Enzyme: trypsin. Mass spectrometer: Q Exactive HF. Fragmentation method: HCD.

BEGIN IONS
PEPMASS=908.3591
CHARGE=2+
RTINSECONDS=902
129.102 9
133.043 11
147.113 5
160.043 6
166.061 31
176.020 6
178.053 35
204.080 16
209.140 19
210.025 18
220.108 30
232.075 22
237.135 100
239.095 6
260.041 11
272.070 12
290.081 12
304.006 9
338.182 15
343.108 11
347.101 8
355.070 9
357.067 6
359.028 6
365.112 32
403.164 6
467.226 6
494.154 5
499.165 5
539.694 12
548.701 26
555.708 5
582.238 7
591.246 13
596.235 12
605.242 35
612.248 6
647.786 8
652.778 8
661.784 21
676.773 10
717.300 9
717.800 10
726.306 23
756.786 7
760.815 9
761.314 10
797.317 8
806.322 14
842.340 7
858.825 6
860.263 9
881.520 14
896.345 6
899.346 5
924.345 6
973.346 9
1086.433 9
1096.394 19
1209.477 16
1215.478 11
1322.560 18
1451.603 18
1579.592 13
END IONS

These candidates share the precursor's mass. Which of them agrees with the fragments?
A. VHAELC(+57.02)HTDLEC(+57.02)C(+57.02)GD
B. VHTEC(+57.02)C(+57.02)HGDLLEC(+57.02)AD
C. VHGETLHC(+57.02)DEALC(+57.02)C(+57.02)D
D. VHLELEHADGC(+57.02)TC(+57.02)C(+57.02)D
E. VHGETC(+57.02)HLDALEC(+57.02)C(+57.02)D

B.

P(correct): 0.99
Ions assigned: 365.112: y(3), 494.154: y(4), 1579.592: y(13), 858.825: y(14)++, 237.135: b(2), 338.182: b(3), 467.226: b(4), 924.345: b(7), 1096.394: b(9), 548.701: b(9)++, 1209.477: b(10), 605.242: b(10)++, 1322.560: b(11), 661.784: b(11)++, 1451.603: b(12), 726.306: b(12)++, 806.322: b(13)++, 347.101: y(3)-H2O, 539.694: b(9)-H2O++, 596.235: b(10)-H2O++, 652.778: b(11)-H2O++, 717.300: b(12)-H2O++, 797.317: b(13)-H2O++, 209.140: a(2), 896.345: a(7), 899.346: parent-H2O++, 204.080: internal-C(+57.02)A-CO, 232.075: internal-C(+57.02)A, 272.070: internal-EC(+57.02)-H2O, 290.081: internal-EC(+57.02), 403.164: internal-LEC(+57.02), 133.043: imm. C(cam), 717.800: b(12)-H2O++ isotope